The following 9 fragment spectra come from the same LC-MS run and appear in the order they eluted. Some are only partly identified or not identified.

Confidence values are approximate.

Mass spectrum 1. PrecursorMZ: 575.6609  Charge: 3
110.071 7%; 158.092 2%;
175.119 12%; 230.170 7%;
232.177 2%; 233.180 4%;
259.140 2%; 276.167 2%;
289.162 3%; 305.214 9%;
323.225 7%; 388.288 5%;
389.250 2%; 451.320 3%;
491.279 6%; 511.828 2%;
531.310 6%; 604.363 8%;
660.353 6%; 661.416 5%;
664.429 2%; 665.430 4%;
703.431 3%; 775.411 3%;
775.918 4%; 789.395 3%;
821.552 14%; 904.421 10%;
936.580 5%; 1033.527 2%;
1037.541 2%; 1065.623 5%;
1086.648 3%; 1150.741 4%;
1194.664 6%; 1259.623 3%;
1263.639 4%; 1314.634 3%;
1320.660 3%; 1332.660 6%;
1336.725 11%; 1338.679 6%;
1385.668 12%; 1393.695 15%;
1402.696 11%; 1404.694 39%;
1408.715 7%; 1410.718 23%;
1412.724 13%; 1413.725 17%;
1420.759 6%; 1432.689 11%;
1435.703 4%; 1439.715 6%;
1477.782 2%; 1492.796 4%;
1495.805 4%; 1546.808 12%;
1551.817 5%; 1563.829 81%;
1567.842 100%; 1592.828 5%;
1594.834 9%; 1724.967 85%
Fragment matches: 158.092 is y1-17, 175.119 is y1, 259.140 is y2-17, 276.167 is y2, 305.214 is whole tag, 389.250 is y3, 531.310 is b2, 660.353 is b3, 789.395 is b4, 821.552 is y4, 904.421 is b5, 936.580 is y5, 1065.623 is y6, 1194.664 is y7, 1336.725 is b6, 1724.967 is parent
Matches:
* [+304.2071]-PEEEDK[+304.2071]LTR	90%
PTMs: a TMTpro tag on the N-terminus and a TMTpro tag on K6 | Precursor mass error: +0.4 ppm | Cleavages seen: 7 of 8 | Order not shown by the fragments: P1-E2

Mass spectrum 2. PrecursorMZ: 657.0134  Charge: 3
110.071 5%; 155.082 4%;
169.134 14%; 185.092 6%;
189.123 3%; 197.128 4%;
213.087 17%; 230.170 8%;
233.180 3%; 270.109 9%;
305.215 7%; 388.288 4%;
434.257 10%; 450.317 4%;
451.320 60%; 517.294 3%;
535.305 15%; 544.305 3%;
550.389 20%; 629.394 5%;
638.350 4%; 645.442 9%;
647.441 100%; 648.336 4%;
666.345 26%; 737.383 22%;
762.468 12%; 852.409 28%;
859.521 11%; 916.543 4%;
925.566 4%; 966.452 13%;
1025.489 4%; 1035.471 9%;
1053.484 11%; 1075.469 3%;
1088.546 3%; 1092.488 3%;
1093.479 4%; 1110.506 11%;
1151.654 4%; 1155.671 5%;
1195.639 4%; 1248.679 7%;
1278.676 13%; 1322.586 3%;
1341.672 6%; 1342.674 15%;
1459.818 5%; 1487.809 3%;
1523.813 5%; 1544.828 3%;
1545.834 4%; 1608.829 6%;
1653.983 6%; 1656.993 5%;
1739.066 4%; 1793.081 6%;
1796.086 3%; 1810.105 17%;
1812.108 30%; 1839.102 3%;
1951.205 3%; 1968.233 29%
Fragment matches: 155.082 is int(GP), 169.134 is int(PV-28), 185.092 is int(PD-28), 197.128 is int(PV), 213.087 is int(PD), 270.109 is int(GPD), 305.215 is whole tag, 434.257 is b1, 451.320 is y1, 517.294 is b2-18, 535.305 is b2, 550.389 is y2, 638.350 is a3, 647.441 is y3, 648.336 is b3-18, 666.345 is b3, 737.383 is b4, 762.468 is y4, 852.409 is b5, 859.521 is y5, 916.543 is y6, 966.452 is b6, 1025.489 is a7, 1035.471 is b7-18, 1053.484 is b7, 1092.488 is b8-18, 1093.479 is b8-17, 1110.506 is b8, 1322.586 is b10
Matches:
* [+304.2071]-ETMAN[+0.9840]NSGPDPVK[+304.2071]	95%
PTMs: a TMTpro tag on the N-terminus, deamidation on N5 and a TMTpro tag on K13 | Precursor mass error: +3.3 ppm | Cleavages seen: 12 of 12 | From protein: MAP7 domain-containing protein 1 (Map7d1, A0A8I5ZM56) | Order not shown by the fragments: none

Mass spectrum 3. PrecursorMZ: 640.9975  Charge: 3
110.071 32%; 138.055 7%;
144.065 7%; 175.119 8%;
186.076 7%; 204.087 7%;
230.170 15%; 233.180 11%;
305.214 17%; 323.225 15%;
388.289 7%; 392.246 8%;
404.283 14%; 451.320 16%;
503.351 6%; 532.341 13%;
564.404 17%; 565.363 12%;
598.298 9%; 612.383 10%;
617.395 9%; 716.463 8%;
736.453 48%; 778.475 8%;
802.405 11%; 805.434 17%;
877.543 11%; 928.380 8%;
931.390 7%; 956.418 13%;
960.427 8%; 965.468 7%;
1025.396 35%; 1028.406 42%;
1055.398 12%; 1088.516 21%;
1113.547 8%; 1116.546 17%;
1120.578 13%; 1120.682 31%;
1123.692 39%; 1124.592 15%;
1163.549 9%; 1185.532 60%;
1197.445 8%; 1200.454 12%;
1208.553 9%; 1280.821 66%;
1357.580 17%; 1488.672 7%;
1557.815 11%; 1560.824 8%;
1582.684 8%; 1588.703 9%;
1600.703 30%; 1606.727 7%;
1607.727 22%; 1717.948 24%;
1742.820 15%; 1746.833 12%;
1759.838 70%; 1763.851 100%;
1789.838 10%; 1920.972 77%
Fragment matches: 305.214 is whole tag, 392.246 is b1, 451.320 is y1, 564.404 is y2, 736.453 is y4, 805.434 is b5, 1116.546 is y8, 1185.532 is b9, 1357.580 is b11, 1920.972 is parent
Matches:
* [+304.2071]-SIQGDGEGDGDLK[+304.2071] and a sodium ion in place of a proton (+21.982 Da), position not fixed by the fragments	40%

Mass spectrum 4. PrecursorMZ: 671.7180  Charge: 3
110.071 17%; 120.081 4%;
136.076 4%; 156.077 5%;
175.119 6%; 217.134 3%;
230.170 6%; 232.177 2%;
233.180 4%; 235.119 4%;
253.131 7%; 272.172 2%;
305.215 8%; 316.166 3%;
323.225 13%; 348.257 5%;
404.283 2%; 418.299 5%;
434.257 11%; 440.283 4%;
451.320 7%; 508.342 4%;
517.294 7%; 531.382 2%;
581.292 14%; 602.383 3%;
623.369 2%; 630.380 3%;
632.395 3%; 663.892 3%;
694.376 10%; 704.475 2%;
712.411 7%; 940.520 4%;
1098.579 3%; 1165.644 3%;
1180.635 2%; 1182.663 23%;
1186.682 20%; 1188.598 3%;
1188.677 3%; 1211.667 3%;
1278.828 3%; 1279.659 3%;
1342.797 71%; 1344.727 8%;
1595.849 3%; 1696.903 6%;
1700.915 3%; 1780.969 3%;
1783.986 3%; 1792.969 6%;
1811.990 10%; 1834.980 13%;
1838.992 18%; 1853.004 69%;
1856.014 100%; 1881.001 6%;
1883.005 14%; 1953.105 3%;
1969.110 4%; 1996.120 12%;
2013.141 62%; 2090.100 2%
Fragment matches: 175.119 is y1, 272.172 is y2, 305.215 is whole tag, 418.299 is b1, 531.382 is b2, 704.475 is y3, 1180.635 is b8, 1279.659 is y9-17, 1595.849 is y11, 2013.141 is parent
Matches:
* [+304.2071]-IIWPGGETEK[+304.2071]PR + a sodium ion in place of a proton (+21.982 Da) (site open)	40%

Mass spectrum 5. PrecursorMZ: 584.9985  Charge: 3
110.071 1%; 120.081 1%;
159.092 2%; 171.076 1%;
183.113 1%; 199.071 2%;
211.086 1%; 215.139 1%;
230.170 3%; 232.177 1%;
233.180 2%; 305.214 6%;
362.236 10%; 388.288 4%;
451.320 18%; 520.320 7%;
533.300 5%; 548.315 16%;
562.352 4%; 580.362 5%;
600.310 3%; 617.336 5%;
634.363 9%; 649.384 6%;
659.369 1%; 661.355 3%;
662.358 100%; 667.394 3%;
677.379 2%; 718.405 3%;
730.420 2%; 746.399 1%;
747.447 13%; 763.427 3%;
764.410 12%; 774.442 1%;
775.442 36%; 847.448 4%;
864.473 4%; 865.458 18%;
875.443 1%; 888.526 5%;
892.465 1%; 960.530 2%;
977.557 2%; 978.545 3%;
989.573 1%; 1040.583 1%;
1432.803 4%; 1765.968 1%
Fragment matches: 159.092 is immonium W, 171.076 is int(TN[-17.0265]-28), 199.071 is int(TN[-17.0265]), 215.139 is int(LT), 305.214 is whole tag, 362.236 is b1, 451.320 is y1, 520.320 is a2, 548.315 is b2, 562.352 is y2-18, 580.362 is y2, 634.363 is a3, 649.384 is y3-18, 662.358 is b3, 667.394 is y3, 746.399 is y4-18, 747.447 is a4, 764.410 is y4, 775.442 is b4, 847.448 is y5-18, 865.458 is y5, 888.526 is b5, 960.530 is y6-18, 978.545 is y6, 989.573 is b6
Matches:
* [+304.2071]-GWNILTN[-17.0265]SEK[+304.2071]	90%
PTMs: a TMTpro tag on the N-terminus, ammonia loss on N7 and a TMTpro tag on K10 | Precursor mass error: +1.9 ppm | Cleavages seen: 9 of 9 | From protein: NADH-ubiquinone oxidoreductase 75 kDa subunit, mitochondrial (Ndufs1, Q66HF1) | Order not shown by the fragments: none

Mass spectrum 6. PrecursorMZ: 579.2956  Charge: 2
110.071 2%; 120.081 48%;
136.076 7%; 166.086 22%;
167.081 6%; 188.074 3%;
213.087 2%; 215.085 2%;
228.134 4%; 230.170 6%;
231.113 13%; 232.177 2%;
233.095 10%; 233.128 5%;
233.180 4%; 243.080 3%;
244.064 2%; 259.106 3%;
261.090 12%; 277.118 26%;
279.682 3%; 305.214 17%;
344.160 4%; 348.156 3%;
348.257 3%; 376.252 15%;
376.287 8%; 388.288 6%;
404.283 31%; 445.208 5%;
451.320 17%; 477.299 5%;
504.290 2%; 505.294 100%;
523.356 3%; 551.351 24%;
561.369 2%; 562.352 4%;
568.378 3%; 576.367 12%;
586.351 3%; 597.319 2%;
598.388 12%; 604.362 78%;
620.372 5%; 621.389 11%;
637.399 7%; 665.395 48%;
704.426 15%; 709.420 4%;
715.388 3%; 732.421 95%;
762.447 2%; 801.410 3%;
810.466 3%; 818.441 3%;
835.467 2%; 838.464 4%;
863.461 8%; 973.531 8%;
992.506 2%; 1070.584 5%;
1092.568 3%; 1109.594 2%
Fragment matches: 120.081 is immonium F, 166.086 is y1, 228.134 is int(VQ), 233.095 is int(ME-28), 243.080 is int(ME-18), 261.090 is int(ME), 277.118 is y2-18, 305.214 is whole tag, 348.257 is a1, 376.252 is b1, 477.299 is a2, 505.294 is b2, 576.367 is a3, 586.351 is b3-18, 604.362 is b3, 704.426 is a4, 715.388 is b4-17, 732.421 is b4, 835.467 is a5, 863.461 is b5, 992.506 is b6
Matches:
* [+304.2071]-AEVQMEF	98%
PTMs: a TMTpro tag on the N-terminus | Precursor mass error: +0.6 ppm | Cleavages seen: 6 of 6 | From protein: Microtubule-associated protein 2 (Map2, P15146) | Order not shown by the fragments: none

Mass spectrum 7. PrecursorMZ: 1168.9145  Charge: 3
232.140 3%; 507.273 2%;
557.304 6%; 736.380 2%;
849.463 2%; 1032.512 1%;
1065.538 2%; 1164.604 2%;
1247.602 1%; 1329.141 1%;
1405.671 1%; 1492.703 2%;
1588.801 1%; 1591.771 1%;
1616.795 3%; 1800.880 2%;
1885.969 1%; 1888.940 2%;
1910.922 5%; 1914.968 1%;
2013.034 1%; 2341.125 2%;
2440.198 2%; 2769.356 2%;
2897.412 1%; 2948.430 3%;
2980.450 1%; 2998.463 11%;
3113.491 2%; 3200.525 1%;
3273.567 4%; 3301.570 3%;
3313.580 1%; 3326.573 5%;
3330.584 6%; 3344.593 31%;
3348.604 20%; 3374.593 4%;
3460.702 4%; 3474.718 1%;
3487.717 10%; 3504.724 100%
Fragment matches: 232.140 is y2, 507.273 is b2, 557.304 is y5, 736.380 is b4, 849.463 is b5, 1032.512 is y9, 1065.538 is b7, 1164.604 is b8, 1247.602 is y11, 1405.671 is y13, 1492.703 is y14, 1588.801 is a12, 1591.771 is y15, 1616.795 is b12, 1800.880 is b14, 1888.940 is y18, 2013.034 is b16, 2341.125 is y22, 2440.198 is y23, 2769.356 is y26, 2897.412 is y27, 2948.430 is b25, 2980.450 is y28-18, 2998.463 is y28, 3113.491 is y29, 3313.580 is b29-17, 3504.724 is parent
Matches:
* [+304.2071]-SDTQLSEVTLSEPSIVSGTSQFQAEPVEGR plus a sodium ion in place of a proton (+21.982 Da), site not determined	90%
From protein: Ankyrin 2 (Ank2, F1M5N3)

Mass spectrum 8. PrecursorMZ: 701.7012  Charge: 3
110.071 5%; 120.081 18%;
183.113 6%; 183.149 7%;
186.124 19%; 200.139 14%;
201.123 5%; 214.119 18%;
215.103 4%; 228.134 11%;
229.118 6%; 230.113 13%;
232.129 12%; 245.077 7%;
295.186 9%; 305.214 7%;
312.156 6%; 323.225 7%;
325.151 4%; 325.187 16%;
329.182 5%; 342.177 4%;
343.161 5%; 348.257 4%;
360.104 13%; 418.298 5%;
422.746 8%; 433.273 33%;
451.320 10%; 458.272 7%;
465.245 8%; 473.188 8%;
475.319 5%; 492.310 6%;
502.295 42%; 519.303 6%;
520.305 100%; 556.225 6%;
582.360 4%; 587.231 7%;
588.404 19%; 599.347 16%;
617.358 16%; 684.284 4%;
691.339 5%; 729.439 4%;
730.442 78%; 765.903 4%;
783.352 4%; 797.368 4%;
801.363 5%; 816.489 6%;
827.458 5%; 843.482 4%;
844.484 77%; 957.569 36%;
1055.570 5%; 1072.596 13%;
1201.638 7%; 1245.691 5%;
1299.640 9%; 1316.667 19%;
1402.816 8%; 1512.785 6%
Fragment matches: 200.139 is int(IN-28), 201.123 is int(ID-28), 214.119 is y2-18, 215.103 is y2-17, 228.134 is int(IN), 229.118 is int(ID), 230.113 is int(TQ), 232.129 is y2, 245.077 is int(DE), 305.214 is whole tag, 325.187 is int(PIN), 329.182 is int(TQV), 342.177 is int(QVN), 343.161 is int(NID), 360.104 is int(DED), 433.273 is b1, 473.188 is int(IDED), 492.310 is a2, 502.295 is b2-18, 520.305 is b2, 599.347 is b3-18, 617.358 is b3, 730.442 is b4, 816.489 is a5, 827.458 is b5-17, 844.484 is b5, 957.569 is b6, 1055.570 is b7-17, 1072.596 is b7, 1201.638 is b8, 1299.640 is b9-17, 1316.667 is b9, 1512.785 is b11-18
Matches:
* [+304.2071]-QSPINIDEDLTQVNVN	99%
PTMs: a TMTpro tag on the N-terminus | Precursor mass error: +0.1 ppm | Cleavages seen: 10 of 15 | From protein: Receptor-type tyrosine-protein phosphatase zeta (Ptprz1, Q62656) | Order not shown by the fragments: L10-N14, V15-N16

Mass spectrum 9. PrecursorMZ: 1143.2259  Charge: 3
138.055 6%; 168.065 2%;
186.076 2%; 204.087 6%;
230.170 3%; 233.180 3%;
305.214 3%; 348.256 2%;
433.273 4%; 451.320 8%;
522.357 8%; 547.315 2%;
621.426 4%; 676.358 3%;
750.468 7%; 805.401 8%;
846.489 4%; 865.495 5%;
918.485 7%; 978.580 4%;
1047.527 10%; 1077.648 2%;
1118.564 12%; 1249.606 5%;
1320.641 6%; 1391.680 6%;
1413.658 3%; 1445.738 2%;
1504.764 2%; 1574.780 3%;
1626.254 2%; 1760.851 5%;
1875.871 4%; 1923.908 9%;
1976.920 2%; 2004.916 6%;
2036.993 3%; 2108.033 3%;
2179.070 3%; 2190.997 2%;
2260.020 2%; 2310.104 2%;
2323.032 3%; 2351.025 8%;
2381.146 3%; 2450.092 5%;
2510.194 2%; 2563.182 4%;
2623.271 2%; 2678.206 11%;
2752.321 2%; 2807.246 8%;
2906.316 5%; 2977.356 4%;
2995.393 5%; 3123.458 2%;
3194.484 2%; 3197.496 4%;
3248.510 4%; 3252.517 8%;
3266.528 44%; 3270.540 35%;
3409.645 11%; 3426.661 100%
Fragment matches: 305.214 is whole tag, 433.273 is b1, 451.320 is y1, 522.357 is y2, 547.315 is b2, 621.426 is y3, 676.358 is b3, 750.468 is y4, 805.401 is b4, 865.495 is y5, 918.485 is b5, 978.580 is y6, 1047.527 is b6, 1077.648 is y7, 1118.564 is b7, 1249.606 is b8, 1320.641 is b9, 1391.680 is b10, 1504.764 is b11, 1760.851 is y12, 1875.871 is b14, 1923.908 is y13, 1976.920 is a15, 2004.916 is b15, 2036.993 is y14, 2108.033 is y15, 2179.070 is y16, 2190.997 is b16, 2310.104 is y17, 2323.032 is a17, 2351.025 is b17, 2381.146 is y18, 2450.092 is b18, 2510.194 is y19, 2563.182 is b19, 2623.271 is y20, 2678.206 is b20, 2752.321 is y21, 2807.246 is b21, 2906.316 is b22, 2977.356 is b23, 2995.393 is y23
Matches:
* [+304.2071]-QNEEIEAMAAIYGEEWC[+57.0215]VIDEVAK[+304.2071] with a sodium ion in place of a proton (+21.982 Da) (unlocalised)	90%
From protein: Protein IMPACT (Impact, Q5GFD9)

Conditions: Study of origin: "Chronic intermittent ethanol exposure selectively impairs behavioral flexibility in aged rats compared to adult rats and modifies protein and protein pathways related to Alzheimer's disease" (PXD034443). Species: Rattus norvegicus. Proteolysis was carried out with trypsin. MS used: Q Exactive HF.